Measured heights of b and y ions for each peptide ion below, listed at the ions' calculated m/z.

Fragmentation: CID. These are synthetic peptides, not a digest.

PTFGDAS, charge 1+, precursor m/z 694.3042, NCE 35
peak_mz=199.108, int=1, id=b_2
peak_mz=346.176, int=8, id=b_3
peak_mz=349.135, int=1, id=y_4
peak_mz=403.198, int=11, id=b_4
peak_mz=496.204, int=42, id=y_5
peak_mz=518.225, int=100, id=b_5
peak_mz=589.262, int=92, id=b_6
peak_mz=597.251, int=8, id=y_6

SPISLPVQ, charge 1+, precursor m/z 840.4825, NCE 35
peak_mz=246.145, int=1, id=y_2
peak_mz=298.176, int=7, id=b_3
peak_mz=343.198, int=100, id=y_3
peak_mz=385.208, int=5, id=b_4
peak_mz=456.282, int=13, id=y_4
peak_mz=498.292, int=46, id=b_5
peak_mz=543.314, int=10, id=y_5
peak_mz=595.345, int=5, id=b_6
peak_mz=656.398, int=3, id=y_6
peak_mz=694.413, int=38, id=b_7
peak_mz=753.451, int=1, id=y_7

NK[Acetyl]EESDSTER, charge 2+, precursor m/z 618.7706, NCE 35
peak_mz=285.156, int=51, id=b_2
peak_mz=304.162, int=4, id=y_2
peak_mz=405.209, int=7, id=y_3
peak_mz=414.198, int=26, id=b_3
peak_mz=467.193, int=2, id=b_8²⁺
peak_mz=492.241, int=21, id=y_4
peak_mz=531.715, int=2, id=b_9²⁺
peak_mz=543.241, int=18, id=b_4
peak_mz=561.749, int=23, id=y_9²⁺
peak_mz=607.268, int=16, id=y_5
peak_mz=630.273, int=3, id=b_5
peak_mz=694.300, int=35, id=y_6
peak_mz=745.300, int=8, id=b_6
peak_mz=823.343, int=51, id=y_7
peak_mz=832.332, int=2, id=b_7
peak_mz=952.385, int=100, id=y_8
peak_mz=1062.422, int=2, id=b_9

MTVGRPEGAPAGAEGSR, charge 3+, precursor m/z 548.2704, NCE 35
peak_mz=160.090, int=2, id=y_3²⁺
peak_mz=233.095, int=7, id=b_2
peak_mz=319.172, int=3, id=y_3
peak_mz=372.685, int=50, id=y_8²⁺
peak_mz=436.715, int=2, id=y_10²⁺
peak_mz=448.215, int=5, id=y_4
peak_mz=450.224, int=14, id=b_9²⁺
peak_mz=498.750, int=5, id=b_10²⁺
peak_mz=519.252, int=3, id=y_5
peak_mz=534.269, int=13, id=b_11²⁺
peak_mz=562.779, int=4, id=b_12²⁺
peak_mz=576.274, int=19, id=y_6
peak_mz=598.298, int=5, id=b_13²⁺
peak_mz=647.311, int=5, id=y_7
peak_mz=656.324, int=28, id=y_14²⁺
peak_mz=662.819, int=5, id=b_14²⁺
peak_mz=705.858, int=100, id=y_15²⁺
peak_mz=744.363, int=14, id=y_8
peak_mz=756.382, int=42, id=y_16²⁺
peak_mz=899.440, int=26, id=b_9